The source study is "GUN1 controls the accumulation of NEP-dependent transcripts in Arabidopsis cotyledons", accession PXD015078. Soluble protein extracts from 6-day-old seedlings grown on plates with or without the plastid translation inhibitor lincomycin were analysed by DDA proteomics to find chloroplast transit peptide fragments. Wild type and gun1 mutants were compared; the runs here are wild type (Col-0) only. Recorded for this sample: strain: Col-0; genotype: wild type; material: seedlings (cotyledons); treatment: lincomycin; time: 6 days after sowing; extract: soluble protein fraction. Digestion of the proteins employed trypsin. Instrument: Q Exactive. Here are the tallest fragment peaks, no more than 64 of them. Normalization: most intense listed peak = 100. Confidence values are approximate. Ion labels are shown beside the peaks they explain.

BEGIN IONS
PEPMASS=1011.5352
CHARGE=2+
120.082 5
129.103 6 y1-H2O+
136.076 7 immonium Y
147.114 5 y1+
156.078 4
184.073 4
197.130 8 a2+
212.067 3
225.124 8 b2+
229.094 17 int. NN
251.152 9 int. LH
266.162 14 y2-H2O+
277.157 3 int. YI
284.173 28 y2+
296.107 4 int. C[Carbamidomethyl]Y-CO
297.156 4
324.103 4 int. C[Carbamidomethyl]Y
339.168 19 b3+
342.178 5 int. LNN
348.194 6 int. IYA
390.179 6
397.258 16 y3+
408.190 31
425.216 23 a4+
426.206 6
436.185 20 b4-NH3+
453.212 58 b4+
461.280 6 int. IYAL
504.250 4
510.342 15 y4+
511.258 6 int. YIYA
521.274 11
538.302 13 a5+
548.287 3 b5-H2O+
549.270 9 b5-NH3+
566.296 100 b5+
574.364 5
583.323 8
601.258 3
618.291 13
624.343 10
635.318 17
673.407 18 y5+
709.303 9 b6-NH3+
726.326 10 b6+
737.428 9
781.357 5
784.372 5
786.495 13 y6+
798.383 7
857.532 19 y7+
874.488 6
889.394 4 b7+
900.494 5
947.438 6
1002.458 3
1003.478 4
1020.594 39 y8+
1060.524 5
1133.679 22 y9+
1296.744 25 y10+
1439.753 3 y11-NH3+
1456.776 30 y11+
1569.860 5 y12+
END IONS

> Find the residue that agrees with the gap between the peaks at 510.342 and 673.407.
The observed gap, 163.065, agrees with the residue mass of tyrosine (Y), 163.063.

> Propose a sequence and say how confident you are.
[Gln->pyro-Glu]-QLNNLC[Carbamidomethyl]YIYALYLLHK
Certainty: 0.99
Next best: none

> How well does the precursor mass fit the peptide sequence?
+5.6 ppm, based on a calculated m/z of 1011.5295.